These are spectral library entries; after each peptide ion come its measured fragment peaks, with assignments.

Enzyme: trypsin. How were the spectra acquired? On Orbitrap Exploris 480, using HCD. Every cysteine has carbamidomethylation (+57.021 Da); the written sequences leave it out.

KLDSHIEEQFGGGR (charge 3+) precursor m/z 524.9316
101.071 = 11% immonium Q | 101.108 = 6% a1 | 102.055 = 28% immonium E | 110.071 = 18% immonium H | 120.081 = 26% immonium F | 129.066 = 5% | 129.103 = 100% | 133.043 = 7% | 136.076 = 8% | 143.118 = 5% |
147.114 = 7% | 173.129 = 7% | 175.119 = 17% y1 | 181.134 = 6% | 187.144 = 7% | 201.124 = 8% | 212.140 = 6% | 230.150 = 5% | 241.082 = 5% | 272.107 = 5% |
277.160 = 5% | 288.204 = 11% | 290.117 = 5% | 291.156 = 6% b5^2+ | 346.184 = 27% y4 | 412.220 = 9% b7^2+ | 476.743 = 9% b8^2+ | 485.258 = 5% | 493.252 = 28% y5 | 496.268 = 6% |
496.517 = 8% | 507.301 = 6% | 516.307 = 16% | 516.803 = 17% | 519.255 = 15% precursor-NH3^3+ | 533.237 = 5% | 540.772 = 8% b9^2+ | 564.280 = 8% b5-NH3 | 567.320 = 7% | 572.355 = 9% |
581.306 = 20% b5 | 582.318 = 6% | 604.286 = 6% y6-NH3 | 608.786 = 6% y11^2+ | 609.303 = 6% | 621.311 = 12% y6 | 647.283 = 25% | 666.295 = 8% | 666.805 = 7% | 680.386 = 10% |
686.342 = 10% | 719.424 = 14% | 722.846 = 14% y13^2+ | 729.859 = 24% | 750.354 = 17% y7 | 762.219 = 10% | 820.469 = 40% | 836.392 = 6% | 861.401 = 7% | 862.385 = 6% |
879.397 = 21% y8 | 903.504 = 6% | 921.517 = 42% | 992.488 = 6% y9
Estimated confidence: 99%